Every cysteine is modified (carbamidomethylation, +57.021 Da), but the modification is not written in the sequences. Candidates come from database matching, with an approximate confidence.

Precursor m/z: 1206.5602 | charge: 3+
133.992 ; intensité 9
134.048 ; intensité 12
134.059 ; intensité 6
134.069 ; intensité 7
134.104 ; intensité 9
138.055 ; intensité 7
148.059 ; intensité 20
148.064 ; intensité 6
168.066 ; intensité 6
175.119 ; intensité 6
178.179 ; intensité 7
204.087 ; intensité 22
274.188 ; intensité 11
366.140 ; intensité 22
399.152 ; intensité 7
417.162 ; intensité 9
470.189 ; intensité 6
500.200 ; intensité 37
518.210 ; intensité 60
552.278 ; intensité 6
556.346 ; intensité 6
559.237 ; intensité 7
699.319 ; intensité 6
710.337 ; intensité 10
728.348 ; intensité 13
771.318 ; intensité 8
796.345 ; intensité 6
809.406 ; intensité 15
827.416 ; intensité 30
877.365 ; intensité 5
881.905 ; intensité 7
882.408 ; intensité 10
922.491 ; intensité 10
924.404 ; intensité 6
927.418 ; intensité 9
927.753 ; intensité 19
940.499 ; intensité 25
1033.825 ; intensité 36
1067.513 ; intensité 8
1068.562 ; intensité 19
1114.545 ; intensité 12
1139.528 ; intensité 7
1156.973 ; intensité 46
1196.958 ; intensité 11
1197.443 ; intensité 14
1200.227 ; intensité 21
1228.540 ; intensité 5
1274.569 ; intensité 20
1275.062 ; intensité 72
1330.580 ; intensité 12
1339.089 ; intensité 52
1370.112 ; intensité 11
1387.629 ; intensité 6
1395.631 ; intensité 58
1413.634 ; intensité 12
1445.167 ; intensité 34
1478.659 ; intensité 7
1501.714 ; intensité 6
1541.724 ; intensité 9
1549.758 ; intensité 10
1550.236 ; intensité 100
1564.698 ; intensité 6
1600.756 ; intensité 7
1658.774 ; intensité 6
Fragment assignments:
- y29++, 1550.236
- y24++, 1275.062
- b5, 518.210
- y26++, 1395.631
- y25++, 1339.089
- b5-H2O, 500.200
- y27++, 1445.167
- b8, 827.416
- b9, 940.499
- precursor-H2O+++, 1200.227
- b10, 1068.562
- b8-H2O, 809.406
- b7, 728.348
- y25-NH3++, 1330.580
- b9-H2O, 922.491
- b7-H2O, 710.337
- y29-NH3++, 1541.724
- b4, 417.162
- y30++, 1600.756
- b4-H2O, 399.152
- y32+++, 1139.528
- y28++, 1501.714
Best match: EATDTPIVIQPASATETTQ(+0.98)LTADSHPSYHTDGFN at M+1
How sure: 0.60
Alternative assignments: none
Observed mass: 3616.659 Da (M+1 peak)

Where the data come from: Protease used: trypsin. For these measurements the instrument was Orbitrap Fusion Lumos and fragmentation was done by HCD.